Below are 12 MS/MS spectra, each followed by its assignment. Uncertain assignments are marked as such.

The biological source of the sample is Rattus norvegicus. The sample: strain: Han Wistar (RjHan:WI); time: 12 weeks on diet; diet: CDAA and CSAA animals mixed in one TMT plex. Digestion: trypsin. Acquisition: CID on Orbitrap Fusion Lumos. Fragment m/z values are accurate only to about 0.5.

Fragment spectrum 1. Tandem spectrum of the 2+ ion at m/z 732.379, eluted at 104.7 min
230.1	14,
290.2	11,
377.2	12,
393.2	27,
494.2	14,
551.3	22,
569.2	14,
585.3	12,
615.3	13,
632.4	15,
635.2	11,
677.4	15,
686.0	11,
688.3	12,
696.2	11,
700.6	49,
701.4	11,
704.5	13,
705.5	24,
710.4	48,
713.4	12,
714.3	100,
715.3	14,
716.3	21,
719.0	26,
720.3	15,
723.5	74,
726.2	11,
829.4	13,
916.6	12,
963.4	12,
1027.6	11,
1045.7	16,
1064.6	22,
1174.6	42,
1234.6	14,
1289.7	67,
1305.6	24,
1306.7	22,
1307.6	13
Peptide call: [TMT6plex]-GITNTLSEEDR
Reliability: high
Modifications: a TMT 6/10/11-plex tag on the N-terminus
Molecular formula: C57[13C]4H103N16[15N]O24
Theoretical neutral mass: 1462.7466 Da
Measured neutral mass: 1462.743 Da
Fragment annotation:
230.1	14 ?,
290.2	11 y2+,
377.2	12 ?,
393.2	27 ?,
494.2	14 ?,
551.3	22 ?,
569.2	14 ?,
585.3	12 ?,
615.3	13 b4+,
632.4	15 ?,
635.2	11 y5+,
677.4	15 ?,
686.0	11 ?,
688.3	12 ?,
696.2	11 ?,
700.6	49 ?,
701.4	11 ?,
704.5	13 ?,
705.5	24 ?,
710.4	48 ?,
713.4	12 ?,
714.3	100 ?,
715.3	14 ?,
716.3	21 b5+,
719.0	26 ?,
720.3	15 ?,
723.5	74 precursor-H2O++,
726.2	11 ?,
829.4	13 b6+,
916.6	12 b7+,
963.4	12 y8+,
1027.6	11 b8-H2O+,
1045.7	16 b8+,
1064.6	22 y9+,
1174.6	42 b9+,
1234.6	14 ?,
1289.7	67 b10+,
1305.6	24 ?,
1306.7	22 ?,
1307.6	13 ?

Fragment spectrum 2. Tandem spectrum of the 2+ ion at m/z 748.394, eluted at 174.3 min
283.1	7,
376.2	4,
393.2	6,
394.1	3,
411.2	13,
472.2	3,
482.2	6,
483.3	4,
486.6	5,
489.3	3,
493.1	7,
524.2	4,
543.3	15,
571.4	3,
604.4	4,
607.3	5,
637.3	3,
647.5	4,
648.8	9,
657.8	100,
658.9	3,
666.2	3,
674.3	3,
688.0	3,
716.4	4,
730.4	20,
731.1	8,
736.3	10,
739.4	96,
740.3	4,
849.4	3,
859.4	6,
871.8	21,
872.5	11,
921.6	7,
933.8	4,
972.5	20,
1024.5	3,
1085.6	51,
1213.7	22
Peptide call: [TMT6plex]-EISGNELIQTY
Reliability: high
Modifications: a TMT 6/10/11-plex tag on the N-terminus
Molecular formula: C63[13C]4H107N14[15N]O23
Theoretical neutral mass: 1494.7769 Da
Taxon: Rattus norvegicus
Measured neutral mass: 1494.773 Da
Fragment annotation:
283.1	7 y2+,
376.2	4 ?,
393.2	6 y3-H2O+,
394.1	3 ?,
411.2	13 y3+,
472.2	3 b2+,
482.2	6 ?,
483.3	4 ?,
486.6	5 ?,
489.3	3 ?,
493.1	7 ?,
524.2	4 y4+,
543.3	15 ?,
571.4	3 ?,
604.4	4 ?,
607.3	5 ?,
637.3	3 y5+,
647.5	4 ?,
648.8	9 ?,
657.8	100 ?,
658.9	3 ?,
666.2	3 ?,
674.3	3 ?,
688.0	3 ?,
716.4	4 ?,
730.4	20 b5+,
731.1	8 ?,
736.3	10 ?,
739.4	96 precursor-H2O++,
740.3	4 ?,
849.4	3 ?,
859.4	6 b6+,
871.8	21 ?,
872.5	11 ?,
921.6	7 ?,
933.8	4 ?,
972.5	20 b7+,
1024.5	3 y9+,
1085.6	51 b8+,
1213.7	22 b9+

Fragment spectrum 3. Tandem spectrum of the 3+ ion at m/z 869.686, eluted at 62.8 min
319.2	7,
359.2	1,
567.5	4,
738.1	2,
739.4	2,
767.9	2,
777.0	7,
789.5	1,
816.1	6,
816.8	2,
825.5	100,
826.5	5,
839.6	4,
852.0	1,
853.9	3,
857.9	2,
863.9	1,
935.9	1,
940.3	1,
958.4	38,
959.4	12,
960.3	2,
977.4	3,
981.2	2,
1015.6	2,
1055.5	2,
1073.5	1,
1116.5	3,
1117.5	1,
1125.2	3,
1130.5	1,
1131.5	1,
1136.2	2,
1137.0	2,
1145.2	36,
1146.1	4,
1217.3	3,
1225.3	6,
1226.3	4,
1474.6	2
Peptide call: [TMT6plex]-EC[Carbamidomethyl]QGGSERPC[Carbamidomethyl]SGN[Deamidated]GYC[Carbamidomethyl]SGDGSR
Reliability: high
Modifications: a TMT 6/10/11-plex tag on the N-terminus, carbamidomethylation on C2, carbamidomethylation on C10, deamidation on N13 and carbamidomethylation on C16
Molecular formula: C96[13C]4H156N33[15N]O42S3
Theoretical neutral mass: 2606.0383 Da
Taxon: Rattus norvegicus
Measured neutral mass: 2606.036 Da
Fragment annotation:
319.2	7 y3+,
359.2	1 b1+,
567.5	4 b8++,
738.1	2 ?,
739.4	2 ?,
767.9	2 ?,
777.0	7 ?,
789.5	1 ?,
816.1	6 y15++,
816.8	2 ?,
825.5	100 b13++,
826.5	5 ?,
839.6	4 ?,
852.0	1 ?,
853.9	3 b14++,
857.9	2 ?,
863.9	1 ?,
935.9	1 ?,
940.3	1 ?,
958.4	38 y9+,
959.4	12 ?,
960.3	2 ?,
977.4	3 b7+,
981.2	2 ?,
1015.6	2 b16++,
1055.5	2 ?,
1073.5	1 ?,
1116.5	3 ?,
1117.5	1 ?,
1125.2	3 y21++,
1130.5	1 y11+,
1131.5	1 y11+ iso1,
1136.2	2 b19-H2O++,
1137.0	2 ?,
1145.2	36 b19++,
1146.1	4 ?,
1217.3	3 ?,
1225.3	6 ?,
1226.3	4 ?,
1474.6	2 y14+

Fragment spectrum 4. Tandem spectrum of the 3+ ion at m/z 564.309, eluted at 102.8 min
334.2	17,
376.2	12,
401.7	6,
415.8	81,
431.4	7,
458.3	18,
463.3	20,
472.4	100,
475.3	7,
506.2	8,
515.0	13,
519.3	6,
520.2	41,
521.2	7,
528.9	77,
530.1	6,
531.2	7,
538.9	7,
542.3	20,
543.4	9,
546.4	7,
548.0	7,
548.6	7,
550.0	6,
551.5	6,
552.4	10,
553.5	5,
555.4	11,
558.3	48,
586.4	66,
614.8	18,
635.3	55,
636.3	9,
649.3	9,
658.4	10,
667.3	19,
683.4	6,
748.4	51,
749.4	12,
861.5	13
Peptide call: [TMT6plex]-QGDHYILN[Deamidated]GSK[TMT6plex]
Reliability: high
Modifications: a TMT 6/10/11-plex tag on the N-terminus, deamidation on N8 and a TMT 6/10/11-plex tag on K11
Molecular formula: C69[13C]8H121N17[15N]2O23
Theoretical neutral mass: 1689.9092 Da
Measured neutral mass: 1689.905 Da
Fragment annotation:
334.2	17 b4++,
376.2	12 y1+,
401.7	6 ?,
415.8	81 b5++,
431.4	7 y6++,
458.3	18 ?,
463.3	20 y2+,
472.4	100 b6++,
475.3	7 ?,
506.2	8 ?,
515.0	13 ?,
519.3	6 ?,
520.2	41 y3+,
521.2	7 y3+ iso1,
528.9	77 b7++,
530.1	6 ?,
531.2	7 ?,
538.9	7 ?,
542.3	20 ?,
543.4	9 ?,
546.4	7 ?,
548.0	7 ?,
548.6	7 ?,
550.0	6 ?,
551.5	6 ?,
552.4	10 ?,
553.5	5 ?,
555.4	11 ?,
558.3	48 precursor-H2O+++,
586.4	66 b8++,
614.8	18 b9++,
635.3	55 y4+,
636.3	9 y4+ iso1,
649.3	9 b10-H2O++ or b4-H2O+,
658.4	10 b10++ or y10-H2O++,
667.3	19 b4+ or y10++,
683.4	6 ?,
748.4	51 y5+,
749.4	12 y5+ iso1,
861.5	13 y6+

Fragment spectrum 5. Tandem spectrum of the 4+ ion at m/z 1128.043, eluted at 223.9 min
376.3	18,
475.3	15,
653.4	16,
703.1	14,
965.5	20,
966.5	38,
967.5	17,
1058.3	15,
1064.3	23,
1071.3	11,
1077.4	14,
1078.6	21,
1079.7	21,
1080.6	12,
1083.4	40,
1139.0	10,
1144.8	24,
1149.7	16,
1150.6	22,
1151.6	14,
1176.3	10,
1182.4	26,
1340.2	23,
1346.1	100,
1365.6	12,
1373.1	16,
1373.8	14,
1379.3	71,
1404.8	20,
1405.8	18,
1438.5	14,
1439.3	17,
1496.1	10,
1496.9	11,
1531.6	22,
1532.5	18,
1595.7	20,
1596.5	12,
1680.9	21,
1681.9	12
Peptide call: [TMT6plex]-GILGYTEDQVVSC[Carbamidomethyl]DFNSN[Deamidated]SHSSTFDAGAGIALNDNFVK[TMT6plex]
Reliability: very low
Alternatives: [TMT6plex]-GILGYTEDQVVSC[Carbamidomethyl]DFN[Deamidated]SNSHSSTFDAGAGIALNDNFVK[TMT6plex] - very low; [TMT6plex]-GILGYTEDQVVSC[Carbamidomethyl]DFNSNSHSSTFDAGAGIALN[Deamidated]DNFVK[TMT6plex] - very low
Too few site-determining ions to place the modification firmly.
Measured neutral mass: 4508.143 Da
Fragment annotation under the best match:
376.3	18 y1+,
475.3	15 y2+,
653.4	16 b10++,
703.1	14 b11++,
965.5	20 y6+,
966.5	38 ?,
967.5	17 ?,
1058.3	15 b17++,
1064.3	23 ?,
1071.3	11 ?,
1077.4	14 ?,
1078.6	21 y7+,
1079.7	21 ?,
1080.6	12 ?,
1083.4	40 ?,
1139.0	10 ?,
1144.8	24 y30+++,
1149.7	16 y8+,
1150.6	22 ?,
1151.6	14 ?,
1176.3	10 ?,
1182.4	26 ?,
1340.2	23 ?,
1346.1	100 ?,
1365.6	12 b23++,
1373.1	16 ?,
1373.8	14 y11-NH3+,
1379.3	71 ?,
1404.8	20 b11+,
1405.8	18 b11+ iso1,
1438.5	14 b24++,
1439.3	17 ?,
1496.1	10 b25++,
1496.9	11 ?,
1531.6	22 b26++,
1532.5	18 ?,
1595.7	20 b28++,
1596.5	12 ?,
1680.9	21 b30++,
1681.9	12 ?

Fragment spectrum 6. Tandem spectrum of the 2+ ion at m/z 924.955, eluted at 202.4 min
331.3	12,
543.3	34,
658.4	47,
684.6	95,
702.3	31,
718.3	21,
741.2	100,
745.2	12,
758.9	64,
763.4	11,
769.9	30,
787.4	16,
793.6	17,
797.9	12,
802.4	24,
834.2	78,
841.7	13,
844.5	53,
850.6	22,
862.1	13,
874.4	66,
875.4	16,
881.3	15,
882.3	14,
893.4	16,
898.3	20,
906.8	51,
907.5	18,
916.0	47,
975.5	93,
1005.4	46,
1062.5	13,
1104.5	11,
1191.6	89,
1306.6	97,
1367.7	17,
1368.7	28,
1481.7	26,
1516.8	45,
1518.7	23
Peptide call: [TMT6plex]-TPETSVMSEDPISNL
Reliability: high
Modifications: a TMT 6/10/11-plex tag on the N-terminus
Molecular formula: C75[13C]4H130N17[15N]O30S
Theoretical neutral mass: 1847.9025 Da
Taxon: Rattus norvegicus
Measured neutral mass: 1847.895 Da
Fragment annotation:
331.3	12 b1+,
543.3	34 y5+,
658.4	47 y6+ or b4+,
684.6	95 ?,
702.3	31 ?,
718.3	21 ?,
741.2	100 ?,
745.2	12 ?,
758.9	64 ?,
763.4	11 ?,
769.9	30 ?,
787.4	16 y7+,
793.6	17 ?,
797.9	12 ?,
802.4	24 ?,
834.2	78 ?,
841.7	13 ?,
844.5	53 b6+,
850.6	22 ?,
862.1	13 ?,
874.4	66 y8+,
875.4	16 y8+ iso1,
881.3	15 ?,
882.3	14 ?,
893.4	16 ?,
898.3	20 ?,
906.8	51 ?,
907.5	18 ?,
916.0	47 precursor-H2O++,
975.5	93 b7+,
1005.4	46 y9+,
1062.5	13 b8+,
1104.5	11 y10+,
1191.6	89 y11+,
1306.6	97 b10+,
1367.7	17 ?,
1368.7	28 ?,
1481.7	26 ?,
1516.8	45 b12+,
1518.7	23 y14+

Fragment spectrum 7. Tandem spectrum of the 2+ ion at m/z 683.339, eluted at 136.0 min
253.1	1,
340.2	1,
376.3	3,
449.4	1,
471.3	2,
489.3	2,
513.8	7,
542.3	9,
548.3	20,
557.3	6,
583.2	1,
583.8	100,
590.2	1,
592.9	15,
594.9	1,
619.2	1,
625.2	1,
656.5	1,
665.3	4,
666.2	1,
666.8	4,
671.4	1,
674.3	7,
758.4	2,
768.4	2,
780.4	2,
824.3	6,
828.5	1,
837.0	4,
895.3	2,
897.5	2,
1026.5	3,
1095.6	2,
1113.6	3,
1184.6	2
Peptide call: [TMT6plex]-LGAAPEEESAY
Reliability: fairly high
Modifications: a TMT 6/10/11-plex tag on the N-terminus
Molecular formula: C57[13C]4H93N12[15N]O22
Theoretical neutral mass: 1364.6663 Da
Taxon: Rattus norvegicus
Measured neutral mass: 1364.663 Da
Fragment annotation:
253.1	1 y2+,
340.2	1 y3+,
376.3	3 ?,
449.4	1 ?,
471.3	2 b3+,
489.3	2 ?,
513.8	7 ?,
542.3	9 b4+,
548.3	20 ?,
557.3	6 ?,
583.2	1 ?,
583.8	100 ?,
590.2	1 ?,
592.9	15 ?,
594.9	1 ?,
619.2	1 ?,
625.2	1 ?,
656.5	1 ?,
665.3	4 ?,
666.2	1 ?,
666.8	4 ?,
671.4	1 ?,
674.3	7 precursor-H2O++,
758.4	2 ?,
768.4	2 b6+,
780.4	2 ?,
824.3	6 y7+,
828.5	1 ?,
837.0	4 ?,
895.3	2 ?,
897.5	2 b7+,
1026.5	3 b8+,
1095.6	2 b9-H2O+,
1113.6	3 b9+,
1184.6	2 b10+

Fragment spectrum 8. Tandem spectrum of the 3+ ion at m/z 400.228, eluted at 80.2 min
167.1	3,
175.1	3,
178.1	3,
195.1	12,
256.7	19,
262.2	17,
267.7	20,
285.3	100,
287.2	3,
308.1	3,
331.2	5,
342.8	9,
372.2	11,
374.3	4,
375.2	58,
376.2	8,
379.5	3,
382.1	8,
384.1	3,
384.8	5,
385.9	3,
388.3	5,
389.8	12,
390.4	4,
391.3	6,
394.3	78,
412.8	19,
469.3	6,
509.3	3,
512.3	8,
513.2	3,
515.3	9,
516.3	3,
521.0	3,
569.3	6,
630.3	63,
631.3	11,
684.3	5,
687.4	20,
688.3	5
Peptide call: [TMT6plex]-TALDGHLSR
Reliability: high
Modifications: a TMT 6/10/11-plex tag on the N-terminus
Molecular formula: C48[13C]4H88N15[15N]O16
Theoretical neutral mass: 1197.6669 Da
Taxon: Rattus norvegicus
Measured neutral mass: 1197.662 Da
Fragment annotation:
167.1	3 ?,
175.1	3 y1+,
178.1	3 ?,
195.1	12 ?,
256.7	19 y4++,
262.2	17 y2+,
267.7	20 ?,
285.3	100 y5++,
287.2	3 ?,
308.1	3 ?,
331.2	5 b1+,
342.8	9 y6++,
372.2	11 ?,
374.3	4 a2+,
375.2	58 y3+,
376.2	8 y3+ iso1,
379.5	3 ?,
382.1	8 ?,
384.1	3 ?,
384.8	5 ?,
385.9	3 ?,
388.3	5 ?,
389.8	12 ?,
390.4	4 ?,
391.3	6 ?,
394.3	78 precursor-H2O+++,
412.8	19 b6++,
469.3	6 b7++,
509.3	3 ?,
512.3	8 y4+,
513.2	3 y4+ iso1,
515.3	9 b3+,
516.3	3 b3+ iso1,
521.0	3 ?,
569.3	6 y5+,
630.3	63 b4+,
631.3	11 b4+ iso1,
684.3	5 y6+,
687.4	20 b5+,
688.3	5 b5+ iso1

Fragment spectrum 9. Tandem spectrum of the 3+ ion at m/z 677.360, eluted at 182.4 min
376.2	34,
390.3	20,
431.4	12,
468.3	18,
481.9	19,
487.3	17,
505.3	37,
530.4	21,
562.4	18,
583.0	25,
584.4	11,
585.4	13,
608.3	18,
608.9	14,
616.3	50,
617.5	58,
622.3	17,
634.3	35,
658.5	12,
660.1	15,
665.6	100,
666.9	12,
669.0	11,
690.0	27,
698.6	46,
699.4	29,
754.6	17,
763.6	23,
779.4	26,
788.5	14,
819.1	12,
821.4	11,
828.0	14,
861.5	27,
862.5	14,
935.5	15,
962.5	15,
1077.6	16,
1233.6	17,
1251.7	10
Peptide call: [TMT6plex]-LLLEYTDSS[Dehydrated]YEEK[TMT6plex]
Reliability: very low
Alternatives: [TMT6plex]-LLLEYTDSSYE[Dehydrated]EK[TMT6plex] - very low; [TMT6plex]-LLLEYTDS[Dehydrated]SYEEK[TMT6plex] - very low
Too few site-determining ions to place the modification firmly.
Measured neutral mass: 2029.058 Da
Fragment annotation under the best match:
376.2	34 y1+,
390.3	20 ?,
431.4	12 b5++,
468.3	18 y6-H2O++,
481.9	19 b6++,
487.3	17 y2-H2O+,
505.3	37 y2+,
530.4	21 b7-H2O++,
562.4	18 ?,
583.0	25 b8++,
584.4	11 ?,
585.4	13 y8++,
608.3	18 b9-H2O++,
608.9	14 ?,
616.3	50 y3-H2O+,
617.5	58 b9++,
622.3	17 ?,
634.3	35 y3+,
658.5	12 ?,
660.1	15 ?,
665.6	100 ?,
666.9	12 y9++,
669.0	11 ?,
690.0	27 b10-H2O++,
698.6	46 b4+ or b10++,
699.4	29 ?,
754.6	17 b11-H2O++,
763.6	23 b11++,
779.4	26 ?,
788.5	14 ?,
819.1	12 b12-H2O++,
821.4	11 ?,
828.0	14 b12++,
861.5	27 b5+,
862.5	14 b5+ iso1,
935.5	15 ?,
962.5	15 b6+,
1077.6	16 b7+,
1233.6	17 b9+,
1251.7	10 ?

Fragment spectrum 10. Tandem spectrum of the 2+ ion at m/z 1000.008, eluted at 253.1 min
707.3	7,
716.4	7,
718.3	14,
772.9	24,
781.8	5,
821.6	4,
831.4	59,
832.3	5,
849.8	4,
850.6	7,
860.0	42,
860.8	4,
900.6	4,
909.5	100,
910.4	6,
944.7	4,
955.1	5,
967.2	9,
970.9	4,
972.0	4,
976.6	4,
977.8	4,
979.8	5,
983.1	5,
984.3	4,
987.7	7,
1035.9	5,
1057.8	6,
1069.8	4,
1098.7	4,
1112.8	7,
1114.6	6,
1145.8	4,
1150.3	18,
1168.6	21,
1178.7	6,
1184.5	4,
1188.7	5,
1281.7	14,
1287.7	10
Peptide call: [TMT6plex]-DM[Oxidation]IILPEMVGSMVGVY
Reliability: fairly high
Modifications: a TMT 6/10/11-plex tag on the N-terminus and oxidation on M2
Molecular formula: C86[13C]4H148N17[15N]O26S3
Theoretical neutral mass: 1998.0079 Da
Taxon: Rattus norvegicus
Measured neutral mass: 1998.001 Da
Fragment annotation:
707.3	7 ?,
716.4	7 ?,
718.3	14 b4+,
772.9	24 ?,
781.8	5 ?,
821.6	4 ?,
831.4	59 b5+,
832.3	5 b5+ iso1,
849.8	4 ?,
850.6	7 ?,
860.0	42 ?,
860.8	4 ?,
900.6	4 a6+,
909.5	100 ?,
910.4	6 ?,
944.7	4 ?,
955.1	5 ?,
967.2	9 ?,
970.9	4 ?,
972.0	4 ?,
976.6	4 ?,
977.8	4 ?,
979.8	5 ?,
983.1	5 ?,
984.3	4 ?,
987.7	7 ?,
1035.9	5 ?,
1057.8	6 b7+,
1069.8	4 ?,
1098.7	4 ?,
1112.8	7 ?,
1114.6	6 ?,
1145.8	4 ?,
1150.3	18 ?,
1168.6	21 y11+,
1178.7	6 ?,
1184.5	4 ?,
1188.7	5 b8+,
1281.7	14 y12+,
1287.7	10 b9+

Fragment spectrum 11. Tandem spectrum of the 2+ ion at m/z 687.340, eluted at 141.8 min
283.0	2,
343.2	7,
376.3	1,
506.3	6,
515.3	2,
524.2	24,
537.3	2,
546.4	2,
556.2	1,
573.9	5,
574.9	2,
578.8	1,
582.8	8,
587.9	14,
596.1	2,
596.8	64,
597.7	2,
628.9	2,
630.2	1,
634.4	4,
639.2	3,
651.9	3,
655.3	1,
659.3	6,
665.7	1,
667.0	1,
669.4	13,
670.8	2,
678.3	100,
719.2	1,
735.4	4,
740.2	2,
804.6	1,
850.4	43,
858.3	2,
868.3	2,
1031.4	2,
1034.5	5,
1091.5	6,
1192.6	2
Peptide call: [TMT6plex]-LYQTDPSGTY
Reliability: high
Modifications: a TMT 6/10/11-plex tag on the N-terminus
Molecular formula: C59[13C]4H93N12[15N]O21
Theoretical neutral mass: 1372.6714 Da
Measured neutral mass: 1372.665 Da
Fragment annotation:
283.0	2 ?,
343.2	7 b1+,
376.3	1 ?,
506.3	6 ?,
515.3	2 ?,
524.2	24 y5+,
537.3	2 ?,
546.4	2 ?,
556.2	1 ?,
573.9	5 ?,
574.9	2 ?,
578.8	1 ?,
582.8	8 ?,
587.9	14 ?,
596.1	2 ?,
596.8	64 ?,
597.7	2 ?,
628.9	2 ?,
630.2	1 ?,
634.4	4 b3+,
639.2	3 y6+,
651.9	3 ?,
655.3	1 ?,
659.3	6 ?,
665.7	1 ?,
667.0	1 ?,
669.4	13 ?,
670.8	2 ?,
678.3	100 precursor-H2O++,
719.2	1 ?,
735.4	4 b4+,
740.2	2 y7+,
804.6	1 ?,
850.4	43 b5+,
858.3	2 ?,
868.3	2 y8+,
1031.4	2 y9+,
1034.5	5 b7+,
1091.5	6 b8+,
1192.6	2 b9+

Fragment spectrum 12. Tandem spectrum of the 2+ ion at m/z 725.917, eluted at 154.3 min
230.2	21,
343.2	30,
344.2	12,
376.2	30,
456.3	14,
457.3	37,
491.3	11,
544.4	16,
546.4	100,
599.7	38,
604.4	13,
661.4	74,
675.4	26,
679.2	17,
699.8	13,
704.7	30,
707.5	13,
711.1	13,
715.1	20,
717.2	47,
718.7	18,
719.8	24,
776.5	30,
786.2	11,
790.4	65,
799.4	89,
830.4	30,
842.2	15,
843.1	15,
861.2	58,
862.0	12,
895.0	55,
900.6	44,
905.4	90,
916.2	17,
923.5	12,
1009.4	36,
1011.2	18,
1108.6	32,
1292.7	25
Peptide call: [TMT6plex]-INAFDDGLK[TMT6plex]
Reliability: high
Modifications: a TMT 6/10/11-plex tag on the N-terminus and a TMT 6/10/11-plex tag on K9
Molecular formula: C60[13C]8H109N13[15N]2O19
Theoretical neutral mass: 1449.8233 Da
Measured neutral mass: 1449.819 Da
Fragment annotation:
230.2	21 ?,
343.2	30 b1+,
344.2	12 ?,
376.2	30 y1+,
456.3	14 ?,
457.3	37 b2+,
491.3	11 ?,
544.4	16 ?,
546.4	100 y3+,
599.7	38 ?,
604.4	13 ?,
661.4	74 y4+,
675.4	26 b4+,
679.2	17 ?,
699.8	13 ?,
704.7	30 ?,
707.5	13 ?,
711.1	13 ?,
715.1	20 ?,
717.2	47 precursor-H2O++,
718.7	18 ?,
719.8	24 ?,
776.5	30 y5+,
786.2	11 ?,
790.4	65 b5+,
799.4	89 ?,
830.4	30 ?,
842.2	15 ?,
843.1	15 ?,
861.2	58 ?,
862.0	12 ?,
895.0	55 ?,
900.6	44 ?,
905.4	90 b6+,
916.2	17 ?,
923.5	12 y6+,
1009.4	36 ?,
1011.2	18 ?,
1108.6	32 y8+,
1292.7	25 ?